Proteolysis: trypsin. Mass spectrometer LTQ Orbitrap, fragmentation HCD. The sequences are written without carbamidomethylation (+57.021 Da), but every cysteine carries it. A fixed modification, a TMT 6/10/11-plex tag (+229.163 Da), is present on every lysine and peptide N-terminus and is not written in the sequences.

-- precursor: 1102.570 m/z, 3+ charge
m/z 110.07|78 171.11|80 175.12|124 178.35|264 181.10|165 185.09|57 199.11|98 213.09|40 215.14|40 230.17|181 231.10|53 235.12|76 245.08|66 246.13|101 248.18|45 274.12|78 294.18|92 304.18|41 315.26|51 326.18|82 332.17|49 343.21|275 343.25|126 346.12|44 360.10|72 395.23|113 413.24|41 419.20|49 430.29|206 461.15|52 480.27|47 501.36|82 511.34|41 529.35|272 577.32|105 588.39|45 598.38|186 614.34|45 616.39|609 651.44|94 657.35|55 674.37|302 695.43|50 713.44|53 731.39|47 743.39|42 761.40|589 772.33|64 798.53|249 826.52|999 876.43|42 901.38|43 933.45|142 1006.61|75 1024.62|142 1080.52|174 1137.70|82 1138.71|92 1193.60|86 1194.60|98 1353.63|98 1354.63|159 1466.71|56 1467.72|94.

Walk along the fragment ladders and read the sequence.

Precursor m/z 1102.570 at 3+ works out to 3304.688 Da neutral mass.

y series read C-terminus first; origin at water plus a proton (19.018):
y1 175.12: +156.10 = R
y3 343.21: +168.09 = maybe A + P; order not shown
y4 480.27: +137.06 = H
y5 577.32: +97.05 = P
y6 674.37: +97.05 = P
y7 761.40: +87.03 = S
y8 876.43: +115.03 = D
y9 933.45: +57.02 = G
y10 1080.52: +147.07 = F
y11 1193.60: +113.08 = L/I
y12 1353.63: +160.03 = C(+57.02)
y13 1466.71: +113.08 = L/I
Last y ion to MH+: 1838.99 = a gap, left open

The b ladder begins at 1.007 (a proton) and is read from the N-terminus:
b1 343.25: +342.24 = L/I with the terminal +229.16
b2 430.29: +87.04 = S
b3 529.35: +99.06 = V
b4 616.39: +87.04 = S
b5 713.44: +97.05 = P
b6 826.52: +113.08 = L/I
b8 1024.62: +198.10 = maybe P + T; order not shown
b9 1137.70: +113.08 = L/I

Across the two ladders, b 1137.70 to the complement of y 1466.71: 702.29 = a gap, left open

These singly charged ions give only part of the sequence: LSVSPL{198.10}L{702.29}LCLFGDSPPH{168.09}R. L = Leu or Ile.

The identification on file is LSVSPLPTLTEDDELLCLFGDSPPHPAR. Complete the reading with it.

PT accounts for the 198.10 gap (calc. 198.100).
TEDDEL accounts for the 702.29 gap (calc. 702.271).
PA accounts for the 168.09 gap (calc. 168.090).
Its calculated mass is 3304.685 Da, and the precursor gives 3304.688.

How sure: very high, 99%
Fragment matches:
- 110.07: imm. H
- 171.11: internal PT-CO
- 175.12: y(1)
- 181.10: internal PT-H2O
- 185.09: internal SP
- 199.11: internal PT
- 213.09: internal TE-H2O
- 215.14: internal TL
- 230.17: tag ion
- 231.10: internal TE
- 235.12: internal PH
- 245.08: internal ED
- 246.13: internal LC-CO
- 274.12: internal LC
- 315.26: a(1)
- 326.18: y(3)-NH3
- 332.17: internal PPH
- 343.21: y(3)
- 343.25: b(1)
- 346.12: internal TED
- 360.10: internal EDD
- 395.23: internal SPLP
- 413.24: internal PTLT
- 419.20: internal SPPH
- 430.29: b(2)
- 461.15: internal TEDD
- 480.27: y(4)
- 501.36: a(3)
- 511.34: b(3)-H2O
- 529.35: b(3)
- 577.32: y(5)
- 588.39: a(4)
- 598.38: b(4)-H2O
- 616.39: b(4)
- 657.35: y(6)-NH3
- 674.37: y(6)
- 695.43: b(5)-H2O
- 713.44: b(5)
- 743.39: y(7)-H2O
- 761.40: y(7)
- 798.53: a(6)
- 826.52: b(6)
- 876.43: y(8)
- 933.45: y(9)
- 1006.61: b(8)-H2O
- 1024.62: b(8)
- 1080.52: y(10)
- 1137.70: b(9)
- 1138.71: b(9) isotope
- 1193.60: y(11)
- 1194.60: y(11) isotope
- 1353.63: y(12)
- 1354.63: y(12) isotope
- 1466.71: y(13)
- 1467.72: y(13) isotope